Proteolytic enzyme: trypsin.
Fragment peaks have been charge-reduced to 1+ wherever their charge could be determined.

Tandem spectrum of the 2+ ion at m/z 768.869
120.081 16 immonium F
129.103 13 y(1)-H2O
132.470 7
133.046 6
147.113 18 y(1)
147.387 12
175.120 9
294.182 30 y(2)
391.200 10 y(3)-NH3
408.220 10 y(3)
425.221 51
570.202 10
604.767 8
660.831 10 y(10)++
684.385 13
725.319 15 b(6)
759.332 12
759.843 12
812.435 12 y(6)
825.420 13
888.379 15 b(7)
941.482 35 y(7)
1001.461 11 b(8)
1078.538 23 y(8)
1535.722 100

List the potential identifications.
TN(+0.98)LEHEYIQNFK (prob. 98%)

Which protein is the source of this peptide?
SFRICE_031227 (SFRICE_031227, A0A2H1X3N4, Spodoptera frugiperda), residues 65 to 76; it is shared, with other genes numbering 2.

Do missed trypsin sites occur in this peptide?
There are none.

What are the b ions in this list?
b6, b7 and b8.

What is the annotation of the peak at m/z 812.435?
What appears at m/z 812.435 is y(6), namely the last 6 residues (YIQNFK), charge 1+.